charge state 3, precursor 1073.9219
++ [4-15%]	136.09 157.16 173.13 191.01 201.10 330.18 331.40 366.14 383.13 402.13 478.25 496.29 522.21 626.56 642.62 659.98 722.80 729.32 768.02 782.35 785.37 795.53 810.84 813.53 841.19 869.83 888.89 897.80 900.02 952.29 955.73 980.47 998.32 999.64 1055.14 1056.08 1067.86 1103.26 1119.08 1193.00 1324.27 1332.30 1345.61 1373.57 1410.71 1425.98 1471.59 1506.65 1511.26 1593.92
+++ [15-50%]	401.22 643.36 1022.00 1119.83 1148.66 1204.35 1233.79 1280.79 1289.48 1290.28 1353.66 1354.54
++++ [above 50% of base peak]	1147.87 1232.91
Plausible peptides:
- SLEAIELGLGEAQVILALSSHLGAVESEKQK	90%
Modifications: none
Share of listed intensity explained: 44%
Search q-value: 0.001
Protein match: Kinesin light chain 2 (Klc2, O88448)
Residues: 64-94
Precursor neutral mass: 3218.744 Da
Order not shown by the fragments: S1-L2, E11-V14, I15-S20, H21-K31
Interpreted peaks: 173.13 -> a2+; 201.10 -> b2+; 330.18 -> b3+; 383.13 -> b4-H2O+; 401.22 -> b4+; 496.29 -> b5-H2O+; 643.36 -> b6+; 785.37 -> a8+; 795.53 -> b8-H2O+; 813.53 -> b8+; 998.32 -> b20++; 1119.08 -> y21++; 1147.87 -> y22++; 1204.35 -> y23++; 1232.91 -> y24++; 1289.48 -> y25++; 1353.66 -> y26++; 1410.71 -> b14+

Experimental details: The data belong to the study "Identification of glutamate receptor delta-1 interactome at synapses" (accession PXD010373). This one is from Mus musculus. The study maps proteins that bind the glutamate receptor delta-1 (GluD1) at developing synapses, to explain how it organises inhibitory synapses. GluD1 was immunoprecipitated from synaptic membrane fractions of postnatal day 15 mouse brains in three independent replicates, each compared with a control pull-down using total rabbit IgG. The sample: strain: Swiss; material: brain synaptic membrane fraction; time: postnatal day 15; extract: immunoprecipitation, on-bead tryptic digest. Protein digestion was performed with trypsin. Instrument: Orbitrap Fusion Lumos, HCD. The fragment scans are low resolution (about ±0.5 m/z).